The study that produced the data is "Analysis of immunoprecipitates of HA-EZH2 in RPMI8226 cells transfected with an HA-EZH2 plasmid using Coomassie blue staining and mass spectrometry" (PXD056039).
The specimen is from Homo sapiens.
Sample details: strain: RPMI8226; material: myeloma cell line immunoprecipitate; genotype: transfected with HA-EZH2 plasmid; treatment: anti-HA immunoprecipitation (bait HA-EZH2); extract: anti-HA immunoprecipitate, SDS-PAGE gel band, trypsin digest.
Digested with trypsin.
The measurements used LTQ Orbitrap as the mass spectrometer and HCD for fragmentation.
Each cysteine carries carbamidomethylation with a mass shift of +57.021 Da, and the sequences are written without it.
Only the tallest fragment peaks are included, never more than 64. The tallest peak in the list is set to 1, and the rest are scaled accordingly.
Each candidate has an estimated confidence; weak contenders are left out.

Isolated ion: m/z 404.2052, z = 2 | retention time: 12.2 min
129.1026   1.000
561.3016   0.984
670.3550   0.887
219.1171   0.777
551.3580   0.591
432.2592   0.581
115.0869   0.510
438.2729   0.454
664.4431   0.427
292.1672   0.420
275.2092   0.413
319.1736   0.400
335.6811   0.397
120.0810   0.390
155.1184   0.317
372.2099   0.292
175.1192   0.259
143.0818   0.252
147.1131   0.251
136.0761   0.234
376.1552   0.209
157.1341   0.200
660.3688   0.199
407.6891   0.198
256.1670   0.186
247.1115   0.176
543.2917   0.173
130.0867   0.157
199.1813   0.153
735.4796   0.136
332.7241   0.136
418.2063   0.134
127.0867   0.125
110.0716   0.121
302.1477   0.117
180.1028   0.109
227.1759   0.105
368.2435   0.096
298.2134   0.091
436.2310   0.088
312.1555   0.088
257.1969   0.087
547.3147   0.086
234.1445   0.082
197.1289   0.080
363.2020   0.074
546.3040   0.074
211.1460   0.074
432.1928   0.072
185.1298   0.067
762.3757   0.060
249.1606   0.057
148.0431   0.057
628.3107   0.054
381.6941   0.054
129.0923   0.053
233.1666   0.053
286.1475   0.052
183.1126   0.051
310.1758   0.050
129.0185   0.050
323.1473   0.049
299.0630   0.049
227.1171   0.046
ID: M[+15.9949]VEIGSR (99%)
Modified residues: oxidation on M1
Formula: C32H58N10O12S
Calculated monoisotopic mass: 806.3956 Da
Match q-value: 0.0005
Source protein: Nucleolar transcription factor 1 (UBTF, P17480)
Location: 597-603
Protein's organism: Homo sapiens
Precursor neutral mass: 806.396 Da
Fragment annotation: 561.3016 (y5+), 219.1171 (a2+), 432.2592 (y4+), 319.1736 (y3+), 372.2099 (precursor-CH4SO++), 175.1192 (y1+), 376.1552 (b3+), 660.3688 (y6+), 247.1115 (b2+), 543.2917 (y5-H2O+), 302.1477 (y3-NH3+), 312.1555 (b3-CH4SO+), 183.1126 (b2-CH4SO+)